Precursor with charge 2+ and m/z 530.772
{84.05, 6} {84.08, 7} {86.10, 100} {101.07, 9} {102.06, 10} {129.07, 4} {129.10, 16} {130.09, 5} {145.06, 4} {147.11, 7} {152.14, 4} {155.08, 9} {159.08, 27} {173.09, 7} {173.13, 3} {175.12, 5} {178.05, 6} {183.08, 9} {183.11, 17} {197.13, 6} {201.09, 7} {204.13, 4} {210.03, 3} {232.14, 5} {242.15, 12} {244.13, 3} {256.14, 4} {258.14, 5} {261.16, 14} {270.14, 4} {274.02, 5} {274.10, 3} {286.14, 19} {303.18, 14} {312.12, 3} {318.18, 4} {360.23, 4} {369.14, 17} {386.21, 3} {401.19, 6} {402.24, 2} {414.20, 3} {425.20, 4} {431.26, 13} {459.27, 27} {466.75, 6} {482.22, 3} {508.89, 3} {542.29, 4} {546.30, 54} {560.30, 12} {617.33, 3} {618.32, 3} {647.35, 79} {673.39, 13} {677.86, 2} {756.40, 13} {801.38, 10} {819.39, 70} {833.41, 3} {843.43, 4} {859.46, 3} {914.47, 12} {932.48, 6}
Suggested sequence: GALD[+57.0215]TSGVAGR
Match confidence: probable
Modified residues: carbamidomethylation on D4; Monoisotopic mass: 1059.5309 Da; Backbone bonds with an ion: 9 of 10; Species: Flavobacterium johnsoniae; Measured neutral mass: 1059.529 Da; Order not fixed by the main ion series: G1-A2
Marked peaks: 86.10 immonium L/I, 101.07 a2, 129.07 b2, 145.06 internal SG, 175.12 y1, 232.14 y2, 242.15 b3, 244.13 internal SGV, 258.14 internal LD[+57.0215]-CO, 274.10 internal D[+57.0215]T, 286.14 internal LD[+57.0215], 303.18 y3, 401.19 y8-H2O^2, 402.24 y4, 414.20 b4, 459.27 y5, 466.75 y9^2, 546.30 y6, 647.35 y7, 801.38 y8-H2O, 819.39 y8, 914.47 y9-H2O, 932.48 y9

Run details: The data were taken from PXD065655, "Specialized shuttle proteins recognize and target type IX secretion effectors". Taxonomy: Flavobacterium johnsoniae. Recorded for this sample: strain: CJ1827 (streptomycin-resistant derivative of ATCC 17061); material: cell lysate; medium: Casitone Yeast Extract (CYE); extract: anti-GFP co-immunoprecipitation after DSSO cross-linking. For digestion, trypsin was used. Mass spectrometer: Q Exactive Plus. Fragment peaks have been charge-reduced to 1+ wherever their charge could be determined.